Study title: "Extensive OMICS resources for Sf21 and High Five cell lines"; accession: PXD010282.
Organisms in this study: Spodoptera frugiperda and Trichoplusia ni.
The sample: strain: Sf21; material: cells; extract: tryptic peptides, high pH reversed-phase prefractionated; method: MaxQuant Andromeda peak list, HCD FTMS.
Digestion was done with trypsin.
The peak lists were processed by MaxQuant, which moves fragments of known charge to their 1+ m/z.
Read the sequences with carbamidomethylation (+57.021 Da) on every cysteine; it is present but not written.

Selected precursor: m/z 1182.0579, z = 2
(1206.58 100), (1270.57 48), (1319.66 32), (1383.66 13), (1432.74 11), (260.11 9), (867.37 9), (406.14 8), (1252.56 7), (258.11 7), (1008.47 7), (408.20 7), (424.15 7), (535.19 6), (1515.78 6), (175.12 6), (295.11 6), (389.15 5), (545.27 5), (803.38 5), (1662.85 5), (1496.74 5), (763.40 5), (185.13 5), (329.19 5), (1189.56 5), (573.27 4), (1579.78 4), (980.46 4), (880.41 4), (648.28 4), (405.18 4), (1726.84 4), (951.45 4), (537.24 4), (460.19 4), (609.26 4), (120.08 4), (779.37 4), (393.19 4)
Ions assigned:
ion	m/z
y1	175.12
y3	393.19
y5	609.26
y12	1270.57
y13	1383.66
y14	1496.74
b2	185.13
b5	573.27
b7	867.37
b8	980.46
y3-64	329.19
y5-64	545.27
y7-64	779.37
y8-64	880.41
y9-64	951.45
y10-64	1008.47
y12-64	1206.58
y12-18	1252.56
y13-64	1319.66
y14-64	1432.74
y15-64	1579.78
y16-64	1726.84
b7-64	803.38
internal MQE	389.15
internal QEF	405.18
internal EFM[Oxidation]-18	406.14
internal FM[Oxidation]I	408.20
internal EFM[Oxidation]	424.15
internal AMQE	460.19
internal EFM[Oxidation]I	537.24
imm(F)	120.08
Likeliest peptide: LAMQEFM[Oxidation]ILPTGATSFSEAM[Oxidation]R
Estimated probability: 90%
Chemical formula: C102H163N25O33S3; Monoisotopic mass: 2362.1007 Da; Mass error: +0.2 ppm; Bonds covered: 8 of 20; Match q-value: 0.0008; Measured neutral mass: 2362.101 Da